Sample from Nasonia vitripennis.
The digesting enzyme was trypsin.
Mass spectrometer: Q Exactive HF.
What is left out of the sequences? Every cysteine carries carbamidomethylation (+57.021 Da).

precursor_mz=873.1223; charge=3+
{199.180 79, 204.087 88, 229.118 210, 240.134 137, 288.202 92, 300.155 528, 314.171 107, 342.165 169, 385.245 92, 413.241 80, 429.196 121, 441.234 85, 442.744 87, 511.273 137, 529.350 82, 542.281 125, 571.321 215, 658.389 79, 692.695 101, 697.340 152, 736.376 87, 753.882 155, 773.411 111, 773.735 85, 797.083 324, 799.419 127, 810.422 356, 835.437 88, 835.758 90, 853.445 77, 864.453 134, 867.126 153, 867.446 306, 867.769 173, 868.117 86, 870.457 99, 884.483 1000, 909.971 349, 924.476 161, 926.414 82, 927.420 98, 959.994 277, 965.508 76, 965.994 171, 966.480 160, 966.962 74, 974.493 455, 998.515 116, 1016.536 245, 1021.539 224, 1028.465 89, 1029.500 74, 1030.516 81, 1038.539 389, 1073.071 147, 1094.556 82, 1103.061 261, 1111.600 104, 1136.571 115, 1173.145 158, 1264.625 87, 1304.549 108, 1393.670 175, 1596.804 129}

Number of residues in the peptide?
Peptide length = 23 residues.

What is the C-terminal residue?
R, that is, arginine.

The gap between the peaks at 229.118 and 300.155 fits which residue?
Taking the difference yields 71.037, in agreement with alanine (A), residue mass 71.037.

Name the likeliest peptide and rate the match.
LDALEKEAQLIEQDHPEEAAVIR
Match probability: 99%

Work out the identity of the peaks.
{"288.202": "y2", "529.350": "y5", "658.389": "y6", "884.483": "y8", "442.744": "y8²⁺", "1021.539": "y9", "511.273": "y9²⁺", "1136.571": "y10", "1264.625": "y11", "1393.670": "y12", "697.340": "y12²⁺", "753.882": "y13²⁺", "810.422": "y14²⁺", "909.971": "y16²⁺", "974.493": "y17²⁺", "1038.539": "y18²⁺", "1103.061": "y19²⁺", "797.083": "y21³⁺", "229.118": "b2", "300.155": "b3", "413.241": "b4", "542.281": "b5", "799.419": "b7", "870.457": "b8", "998.515": "b9", "1111.600": "b10", "1596.804": "b14", "867.446": "b15²⁺", "385.245": "a4", "314.171": "internal ALE", "429.196": "internal DALE"}